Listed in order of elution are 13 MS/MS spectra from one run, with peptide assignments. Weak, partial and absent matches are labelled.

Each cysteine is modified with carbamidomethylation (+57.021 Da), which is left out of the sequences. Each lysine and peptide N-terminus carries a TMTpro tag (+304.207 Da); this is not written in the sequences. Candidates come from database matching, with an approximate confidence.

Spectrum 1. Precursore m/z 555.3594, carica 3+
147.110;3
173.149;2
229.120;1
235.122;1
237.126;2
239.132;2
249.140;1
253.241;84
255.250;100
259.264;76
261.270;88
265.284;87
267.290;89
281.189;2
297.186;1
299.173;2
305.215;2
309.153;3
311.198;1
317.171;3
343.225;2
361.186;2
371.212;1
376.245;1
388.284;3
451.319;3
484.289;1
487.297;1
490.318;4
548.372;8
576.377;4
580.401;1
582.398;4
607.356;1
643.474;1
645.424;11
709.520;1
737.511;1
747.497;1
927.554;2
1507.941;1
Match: KPGQPPK
Probability correct: 0.65
Alternatives: other (prob. 0.35)
Annotated peaks: 645.424 -> y3, 548.372 -> y2, 451.319 -> y1, 305.215 -> whole tag, 927.554 -> y6, 709.520 -> a1, 737.511 -> b1

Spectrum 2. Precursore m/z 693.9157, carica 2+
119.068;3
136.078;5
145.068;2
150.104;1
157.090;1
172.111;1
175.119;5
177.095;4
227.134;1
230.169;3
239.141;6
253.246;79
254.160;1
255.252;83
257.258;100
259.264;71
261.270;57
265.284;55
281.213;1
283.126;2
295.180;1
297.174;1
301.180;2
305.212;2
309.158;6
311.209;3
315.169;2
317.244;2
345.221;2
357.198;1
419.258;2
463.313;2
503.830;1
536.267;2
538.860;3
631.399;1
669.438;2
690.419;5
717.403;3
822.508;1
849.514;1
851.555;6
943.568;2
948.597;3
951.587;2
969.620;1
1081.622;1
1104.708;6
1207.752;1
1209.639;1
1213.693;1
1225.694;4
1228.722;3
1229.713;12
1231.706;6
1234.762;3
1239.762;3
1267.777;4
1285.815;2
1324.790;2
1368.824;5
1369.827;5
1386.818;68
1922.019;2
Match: NKPGVYT
Probability correct: 0.35
Alternatives: other (prob. 0.65)
Annotated peaks: 1386.818 -> precursor, 1104.708 -> b5, 851.555 -> b2, 136.078 -> imm(Y), 1267.777 -> b6, 1239.762 -> a6, 948.597 -> b3, 283.126 -> y2, 536.267 -> y5, 419.258 -> b1, 305.212 -> whole tag

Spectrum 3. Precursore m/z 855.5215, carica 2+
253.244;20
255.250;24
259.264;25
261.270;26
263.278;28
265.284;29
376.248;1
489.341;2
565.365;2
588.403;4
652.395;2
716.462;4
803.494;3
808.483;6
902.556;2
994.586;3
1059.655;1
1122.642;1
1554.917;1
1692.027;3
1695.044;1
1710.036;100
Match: AIVQSVGVSGGK
Probability correct: 0.90
Alternatives: none in contention
Formula: C63[13C]14H134N16[15N]4O22
Cleavages seen: 7 of 11
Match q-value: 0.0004
Annotated peaks: 1710.036 -> precursor, 808.483 -> y6, 588.403 -> b3, 716.462 -> b4, 803.494 -> b5, 994.586 -> y8, 652.395 -> y4, 902.556 -> b6, 565.365 -> y3, 376.248 -> b1, 1122.642 -> y9

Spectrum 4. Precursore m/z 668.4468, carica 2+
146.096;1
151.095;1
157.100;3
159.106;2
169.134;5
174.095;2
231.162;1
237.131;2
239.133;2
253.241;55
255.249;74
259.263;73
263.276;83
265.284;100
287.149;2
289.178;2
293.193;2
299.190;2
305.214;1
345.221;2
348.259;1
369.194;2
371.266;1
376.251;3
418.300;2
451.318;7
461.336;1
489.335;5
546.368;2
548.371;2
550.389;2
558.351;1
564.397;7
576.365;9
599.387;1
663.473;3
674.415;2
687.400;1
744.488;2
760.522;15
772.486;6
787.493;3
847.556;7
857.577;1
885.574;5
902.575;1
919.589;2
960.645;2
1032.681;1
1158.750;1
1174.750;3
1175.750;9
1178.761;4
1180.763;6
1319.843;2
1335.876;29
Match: ALSPVIK
Probability correct: 0.90
Alternatives: none in contention
Formula: C50[13C]14H112N10[15N]4O15
Cleavages seen: 6 of 6
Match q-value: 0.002
Annotated peaks: 1335.876 -> precursor, 760.522 -> y4, 576.365 -> b3, 847.556 -> y5, 451.318 -> y1, 564.397 -> y2, 772.486 -> b5, 489.335 -> b2, 885.574 -> b6, 376.251 -> b1, 663.473 -> y3, 744.488 -> a5, 960.645 -> y6, 548.371 -> a3, 348.259 -> a1, 305.214 -> whole tag, 857.577 -> a6, 461.336 -> a2, 558.351 -> b3-H2O

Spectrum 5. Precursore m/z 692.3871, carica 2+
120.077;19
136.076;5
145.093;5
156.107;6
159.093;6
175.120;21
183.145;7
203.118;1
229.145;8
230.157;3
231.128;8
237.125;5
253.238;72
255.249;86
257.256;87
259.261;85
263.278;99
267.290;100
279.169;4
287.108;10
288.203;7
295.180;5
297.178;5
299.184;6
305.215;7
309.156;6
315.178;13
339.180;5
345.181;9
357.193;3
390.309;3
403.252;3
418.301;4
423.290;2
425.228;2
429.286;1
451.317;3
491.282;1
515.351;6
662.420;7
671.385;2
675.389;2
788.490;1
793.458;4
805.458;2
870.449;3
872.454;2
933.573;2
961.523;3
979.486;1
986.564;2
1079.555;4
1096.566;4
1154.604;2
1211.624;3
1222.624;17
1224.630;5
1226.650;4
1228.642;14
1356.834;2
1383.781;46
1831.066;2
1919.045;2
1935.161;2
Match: PLFMSTDLR
Probability correct: 0.60
Alternatives: other (prob. 0.40)
Annotated peaks: 175.120 -> y1, 305.215 -> whole tag, 662.420 -> b3, 288.203 -> y2, 515.351 -> b2, 1096.566 -> b7, 793.458 -> b4

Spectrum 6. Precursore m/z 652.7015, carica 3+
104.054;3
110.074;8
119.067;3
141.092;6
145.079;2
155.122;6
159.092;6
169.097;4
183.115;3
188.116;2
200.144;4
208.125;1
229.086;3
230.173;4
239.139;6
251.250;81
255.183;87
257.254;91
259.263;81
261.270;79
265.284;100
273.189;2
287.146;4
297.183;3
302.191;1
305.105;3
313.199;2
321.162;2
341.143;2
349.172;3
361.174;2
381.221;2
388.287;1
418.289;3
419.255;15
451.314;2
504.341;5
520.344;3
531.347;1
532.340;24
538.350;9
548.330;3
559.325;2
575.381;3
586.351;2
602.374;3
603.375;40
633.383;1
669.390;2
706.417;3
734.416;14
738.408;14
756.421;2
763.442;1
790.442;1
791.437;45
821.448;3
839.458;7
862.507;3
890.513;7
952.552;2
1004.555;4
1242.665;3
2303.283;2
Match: NLAMGVNLT(-h2o)SMSK
Probability correct: 0.50
Alternatives: NLAMGVNLTS(-h2o)MSK (prob. 0.40)
From protein: Proliferating cell nuclear antigen (PCNA, P57761)
Annotated peaks for the leading candidate: 791.437 -> b5, 603.375 -> b3, 532.340 -> b2, 419.255 -> b1, 738.408 -> y4-H2O, 734.416 -> b4, 538.350 -> y2, 839.458 -> y5, 890.513 -> b6, 504.341 -> a2, 1004.555 -> b7, 821.448 -> y5-H2O, 104.054 -> imm(M), 575.381 -> a3, 520.344 -> y2-H2O, 862.507 -> a6, 706.417 -> a4, 451.314 -> y1, 586.351 -> b3-NH3, 669.390 -> y3, 756.421 -> y4, 763.442 -> a5

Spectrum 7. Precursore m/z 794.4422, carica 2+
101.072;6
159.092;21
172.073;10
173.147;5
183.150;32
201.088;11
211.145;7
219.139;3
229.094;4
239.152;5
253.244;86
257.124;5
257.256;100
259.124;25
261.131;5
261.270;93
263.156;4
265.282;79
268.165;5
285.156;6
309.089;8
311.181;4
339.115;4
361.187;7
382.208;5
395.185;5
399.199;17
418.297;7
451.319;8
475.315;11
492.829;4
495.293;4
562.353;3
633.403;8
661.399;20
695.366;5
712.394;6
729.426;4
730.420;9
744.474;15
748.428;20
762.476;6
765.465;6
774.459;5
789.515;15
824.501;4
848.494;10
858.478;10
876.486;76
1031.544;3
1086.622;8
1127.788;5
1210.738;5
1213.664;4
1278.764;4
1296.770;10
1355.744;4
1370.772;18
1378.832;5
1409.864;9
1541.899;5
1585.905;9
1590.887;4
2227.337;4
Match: LGWSQPLGNLQA
Probability correct: 0.99
Alternatives: none in contention
Formula: C66[13C]7H115N17[15N]2O20
Cleavages seen: 7 of 11
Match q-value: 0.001
Annotated peaks: 876.486 -> b5, 159.092 -> imm(W), 748.428 -> b4, 661.399 -> b3, 1370.772 -> b10, 475.315 -> b2, 201.088 -> y2-NH3, 858.478 -> b5-H2O, 848.494 -> a5, 730.420 -> b4-H2O, 1086.622 -> b7, 633.403 -> a3, 418.297 -> b1, 712.394 -> y7, 285.156 -> LGN internal, 101.072 -> imm(Q), 382.208 -> PLGN internal, 268.165 -> PLG internal, 695.366 -> y7-NH3, 495.293 -> PLGNL internal

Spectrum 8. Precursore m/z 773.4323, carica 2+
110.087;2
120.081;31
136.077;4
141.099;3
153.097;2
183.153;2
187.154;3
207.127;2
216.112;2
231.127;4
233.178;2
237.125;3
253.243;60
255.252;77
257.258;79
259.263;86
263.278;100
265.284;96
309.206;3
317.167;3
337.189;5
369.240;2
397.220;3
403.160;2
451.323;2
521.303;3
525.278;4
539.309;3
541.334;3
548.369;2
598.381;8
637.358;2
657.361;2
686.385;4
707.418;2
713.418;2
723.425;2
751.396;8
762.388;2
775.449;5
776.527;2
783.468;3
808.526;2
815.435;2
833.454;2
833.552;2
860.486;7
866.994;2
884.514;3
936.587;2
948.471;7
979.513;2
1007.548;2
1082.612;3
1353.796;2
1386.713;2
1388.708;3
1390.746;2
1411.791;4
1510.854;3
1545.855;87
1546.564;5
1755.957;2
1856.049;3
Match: SFFFDFK
Probability correct: 0.55
Alternatives: other (prob. 0.45)
Annotated peaks: 1545.855 -> precursor, 120.081 -> imm(F), 598.381 -> y2, 860.486 -> y4, 948.471 -> b5, 686.385 -> b3, 539.309 -> b2, 521.303 -> b2-H2O, 833.454 -> b4, 815.435 -> b4-H2O, 713.418 -> y3, 1007.548 -> y5, 451.323 -> y1

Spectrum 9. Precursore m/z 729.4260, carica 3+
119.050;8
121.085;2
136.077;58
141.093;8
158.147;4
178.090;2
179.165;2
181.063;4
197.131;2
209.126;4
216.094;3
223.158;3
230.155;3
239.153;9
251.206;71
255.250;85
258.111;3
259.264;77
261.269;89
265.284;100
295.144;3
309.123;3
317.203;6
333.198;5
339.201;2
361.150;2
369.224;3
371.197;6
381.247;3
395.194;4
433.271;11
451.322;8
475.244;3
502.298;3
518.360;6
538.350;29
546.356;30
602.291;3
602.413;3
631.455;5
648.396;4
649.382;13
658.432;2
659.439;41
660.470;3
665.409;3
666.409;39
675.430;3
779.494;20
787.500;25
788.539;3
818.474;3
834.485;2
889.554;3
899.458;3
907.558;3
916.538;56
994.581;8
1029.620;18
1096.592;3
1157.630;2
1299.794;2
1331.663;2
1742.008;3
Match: QIIQEIYSQIQSK
Probability correct: 0.99
Alternatives: none in contention
Formula: C86[13C]14H166N20[15N]4O29
Cleavages seen: 12 of 12
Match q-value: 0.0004
From protein: Transketolase (Tkt, G3GUU5)
Annotated peaks: 136.077 -> imm(Y), 916.538 -> b5, 659.439 -> b3, 666.409 -> y3, 546.356 -> b2, 538.350 -> y2, 787.500 -> b4, 779.494 -> y4, 1029.620 -> b6, 649.382 -> y3-NH3, 433.271 -> b1, 994.581 -> y6, 451.322 -> y1, 518.360 -> a2, 648.396 -> y3-H2O, 907.558 -> y5, 381.247 -> y4-H2O++

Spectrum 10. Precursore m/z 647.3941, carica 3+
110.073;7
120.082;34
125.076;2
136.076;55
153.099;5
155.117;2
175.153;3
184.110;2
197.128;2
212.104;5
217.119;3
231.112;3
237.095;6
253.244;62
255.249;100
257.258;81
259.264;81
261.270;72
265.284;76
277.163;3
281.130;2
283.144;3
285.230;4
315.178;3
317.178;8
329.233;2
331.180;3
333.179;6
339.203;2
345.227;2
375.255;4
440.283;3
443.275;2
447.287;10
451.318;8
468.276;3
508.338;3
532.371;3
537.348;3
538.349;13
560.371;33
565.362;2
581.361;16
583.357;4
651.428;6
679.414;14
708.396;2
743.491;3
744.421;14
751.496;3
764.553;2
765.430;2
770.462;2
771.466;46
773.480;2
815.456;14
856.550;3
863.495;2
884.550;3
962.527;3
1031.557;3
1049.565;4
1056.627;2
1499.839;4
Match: AALPNIYELISK
Probability correct: 0.90
Alternatives: none in contention
Formula: C78[13C]14H152N16[15N]4O24
Cleavages seen: 7 of 11
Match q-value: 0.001
Annotated peaks: 136.076 -> imm(Y), 771.466 -> b5, 560.371 -> b3, 538.349 -> y2, 447.287 -> b2, 451.318 -> y1, 651.428 -> y3, 532.371 -> a3, 884.550 -> b6, 856.550 -> a6, 1056.627 -> y6

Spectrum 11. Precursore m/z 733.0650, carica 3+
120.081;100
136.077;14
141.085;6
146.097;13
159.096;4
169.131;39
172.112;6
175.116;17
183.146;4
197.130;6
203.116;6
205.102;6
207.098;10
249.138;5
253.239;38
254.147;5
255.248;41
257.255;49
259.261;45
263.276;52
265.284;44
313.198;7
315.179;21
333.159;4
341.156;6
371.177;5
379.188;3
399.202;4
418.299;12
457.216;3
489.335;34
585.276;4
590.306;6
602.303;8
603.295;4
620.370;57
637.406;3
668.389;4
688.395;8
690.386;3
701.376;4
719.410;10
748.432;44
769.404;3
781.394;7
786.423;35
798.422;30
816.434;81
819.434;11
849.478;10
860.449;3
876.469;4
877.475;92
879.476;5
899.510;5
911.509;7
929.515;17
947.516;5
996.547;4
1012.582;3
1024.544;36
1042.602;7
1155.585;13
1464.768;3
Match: LAMQEFMILPVGAST(-h2o)FR
Probability correct: 0.55
Alternatives: LAMQEFMILPVGAS(-h2o)TFR (prob. 0.30); other (prob. 0.15)
Annotated peaks for the leading candidate: 120.081 -> imm(F), 877.475 -> b5, 816.434 -> y8, 620.370 -> b3, 748.432 -> b4, 1024.544 -> b6, 489.335 -> b2, 798.422 -> y8-H2O, 929.515 -> y9, 175.116 -> y1, 1155.585 -> b7, 418.299 -> b1, 849.478 -> a5, 602.303 -> y6-H2O, 1042.602 -> y10, 911.509 -> y9-H2O, 203.116 -> y3++, 197.130 -> PV internal, 254.147 -> PVG internal, 996.547 -> a6, 701.376 -> y7-H2O, 860.449 -> b5-NH3

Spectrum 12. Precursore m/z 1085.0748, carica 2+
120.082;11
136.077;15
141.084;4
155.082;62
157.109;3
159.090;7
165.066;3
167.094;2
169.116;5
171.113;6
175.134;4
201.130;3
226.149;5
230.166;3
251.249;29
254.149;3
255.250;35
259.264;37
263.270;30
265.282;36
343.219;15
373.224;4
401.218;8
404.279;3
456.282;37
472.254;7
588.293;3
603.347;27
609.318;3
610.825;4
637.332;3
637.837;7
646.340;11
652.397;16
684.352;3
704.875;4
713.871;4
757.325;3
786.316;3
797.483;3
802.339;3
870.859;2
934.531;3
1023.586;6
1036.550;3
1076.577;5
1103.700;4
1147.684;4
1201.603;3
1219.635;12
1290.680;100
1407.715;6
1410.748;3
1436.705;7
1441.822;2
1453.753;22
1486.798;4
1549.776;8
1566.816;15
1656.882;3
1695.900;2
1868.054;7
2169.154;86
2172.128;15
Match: VFTPGQGNNAYIFPGVAL
Probability correct: 0.80
Alternatives: other (prob. 0.20)
Annotated peaks: 1290.680 -> b10, 2169.154 -> precursor, 456.282 -> y5, 603.347 -> y6, 1453.753 -> b11, 652.397 -> b3, 136.077 -> imm(Y), 1566.816 -> b12, 1219.635 -> b9, 120.082 -> imm(F), 401.218 -> FPGV internal, 1549.776 -> b12-NH3, 1436.705 -> b11-NH3, 1076.577 -> precursor-NH3++, 254.149 -> PGV internal, 404.279 -> b1, 934.531 -> b6, 1695.900 -> b13-H2O

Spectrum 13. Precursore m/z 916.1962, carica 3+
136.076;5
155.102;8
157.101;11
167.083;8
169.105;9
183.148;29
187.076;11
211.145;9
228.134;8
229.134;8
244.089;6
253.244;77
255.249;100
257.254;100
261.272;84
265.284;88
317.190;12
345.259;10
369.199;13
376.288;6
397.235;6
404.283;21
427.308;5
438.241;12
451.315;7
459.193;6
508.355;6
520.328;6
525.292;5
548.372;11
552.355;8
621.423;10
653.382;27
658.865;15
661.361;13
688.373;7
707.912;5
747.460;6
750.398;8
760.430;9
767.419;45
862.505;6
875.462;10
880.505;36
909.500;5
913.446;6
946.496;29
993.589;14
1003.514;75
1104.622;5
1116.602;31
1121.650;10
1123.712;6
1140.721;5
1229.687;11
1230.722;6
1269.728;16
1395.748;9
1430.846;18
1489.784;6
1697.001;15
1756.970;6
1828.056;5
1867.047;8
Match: VPCVDAGLISPLVQLLNSKD
Probability correct: 0.99
Alternatives: none in contention
Formula: C110[13C]14H210N26[15N]4O36S
Cleavages seen: 14 of 19
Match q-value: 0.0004
From protein: Rap1 GTPase-GDP dissociation stimulator 1 (Rap1gds1, A0A8C2MCG1)
Annotated peaks: 1003.514 -> b7, 767.419 -> y4, 880.505 -> y5, 1116.602 -> b8, 946.496 -> b6, 653.382 -> y3, 404.283 -> b1, 1430.846 -> y10, 993.589 -> y6, 661.361 -> b3, 1229.687 -> b9, 1121.650 -> y7, 875.462 -> b5, 760.430 -> b4, 1395.748 -> b11-H2O, 1867.047 -> b15, 750.398 -> y4-NH3, 376.288 -> a1, 862.505 -> y5-H2O, 1104.622 -> y7-NH3

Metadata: The specimen is from Cricetulus griseus. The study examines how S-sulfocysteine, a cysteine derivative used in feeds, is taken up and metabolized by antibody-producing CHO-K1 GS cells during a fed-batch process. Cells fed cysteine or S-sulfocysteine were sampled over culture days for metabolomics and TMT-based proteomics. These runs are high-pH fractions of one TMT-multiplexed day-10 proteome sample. Conditions of this sample: run type: fraction series; strain: CHO-K1 GS; material: cells; extract: tryptic peptides, high pH reversed-phase fraction; fraction: fraction 4. The digesting enzyme was trypsin. Instrument = timsTOF Pro.